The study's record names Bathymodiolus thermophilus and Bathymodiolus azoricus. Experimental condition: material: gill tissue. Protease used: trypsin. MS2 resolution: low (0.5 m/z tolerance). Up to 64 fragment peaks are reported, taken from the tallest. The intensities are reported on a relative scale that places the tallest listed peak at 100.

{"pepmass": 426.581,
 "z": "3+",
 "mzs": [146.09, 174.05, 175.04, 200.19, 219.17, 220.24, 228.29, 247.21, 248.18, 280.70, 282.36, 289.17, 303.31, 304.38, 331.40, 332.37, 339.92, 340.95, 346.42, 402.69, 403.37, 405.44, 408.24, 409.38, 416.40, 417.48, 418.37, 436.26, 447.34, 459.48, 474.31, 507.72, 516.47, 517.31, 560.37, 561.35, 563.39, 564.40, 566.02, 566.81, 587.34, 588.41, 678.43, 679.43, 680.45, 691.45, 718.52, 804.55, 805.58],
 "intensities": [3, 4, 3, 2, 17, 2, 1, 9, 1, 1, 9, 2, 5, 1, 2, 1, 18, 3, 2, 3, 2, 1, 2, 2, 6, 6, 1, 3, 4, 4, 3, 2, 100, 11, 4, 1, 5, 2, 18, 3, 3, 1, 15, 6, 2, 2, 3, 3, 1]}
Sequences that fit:
1. FVNILMLDGKK: 99%
Mods: none
Chemical formula: C59H100N14O15S
Calculated mass: 1276.7213 Da
Cleavages seen: 7 of 10
Residues whose order the peaks leave open: D8-K11
Annotated peaks: 516.47 y9++, 566.02 y10++, 219.17 a2, 247.21 b2, 416.40 b7++, 459.48 y8++, 560.37 y5, 447.34 y4, 474.31 b4, 587.34 b5, 804.55 y7, 402.69 y7++, 718.52 b6, 691.45 y6, 805.58 y7 isotope, 561.35 y5 isotope, 588.41 b5 isotope